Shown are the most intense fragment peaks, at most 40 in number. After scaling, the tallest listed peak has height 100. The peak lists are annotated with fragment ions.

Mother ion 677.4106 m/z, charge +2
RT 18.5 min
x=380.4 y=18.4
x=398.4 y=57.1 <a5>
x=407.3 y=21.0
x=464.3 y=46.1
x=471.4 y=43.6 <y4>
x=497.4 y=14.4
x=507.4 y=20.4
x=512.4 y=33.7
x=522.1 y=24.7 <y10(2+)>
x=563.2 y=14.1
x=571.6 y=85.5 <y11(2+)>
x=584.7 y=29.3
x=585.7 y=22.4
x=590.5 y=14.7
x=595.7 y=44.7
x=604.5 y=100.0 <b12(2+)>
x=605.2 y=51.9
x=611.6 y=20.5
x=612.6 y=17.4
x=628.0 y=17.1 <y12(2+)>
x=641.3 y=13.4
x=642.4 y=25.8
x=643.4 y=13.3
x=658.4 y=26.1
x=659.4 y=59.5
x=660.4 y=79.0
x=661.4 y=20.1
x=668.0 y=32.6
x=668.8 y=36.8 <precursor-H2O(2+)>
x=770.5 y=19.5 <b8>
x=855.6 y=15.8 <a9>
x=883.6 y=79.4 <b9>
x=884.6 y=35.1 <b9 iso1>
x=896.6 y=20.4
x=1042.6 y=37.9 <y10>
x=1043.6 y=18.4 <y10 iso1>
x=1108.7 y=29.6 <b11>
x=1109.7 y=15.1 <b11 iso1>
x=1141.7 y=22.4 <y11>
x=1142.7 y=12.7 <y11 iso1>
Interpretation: VLVGGSTRIPKVQ
Confidence in the match: secure, 99%
Alternatives: none
Mass error: -5.4 ppm | Matched intensity: 50% | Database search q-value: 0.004 | Observed mass: 1352.807 Da | Cleavage: one end was not made by the enzyme | Residues whose order the peaks leave open: G4-R8, P10-K11

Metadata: The biological source of the sample is Homo sapiens. GFP-trap immunoprecipitation of GFP-CELF1, SDS-PAGE gel excision (50-120 kDa), trypsin or chymotrypsin digestion; nano-LC C18 45 min gradient, Orbitrap Fusion Lumos DDA top 30, CID ion trap MS/MS; Mascot search with phospho and GlyGly modifications. The sample: strain: MCF-10A; material: cells, GFP-CELF1 immunoprecipitate gel band; genotype: overexpression of GFP-tagged wild-type CELF1; extract: chymotrypsin digest. The protease used was chymotrypsin. Run on Orbitrap Fusion Lumos, fragmented with CID. Expect fragment mass errors of up to 0.5 m/z.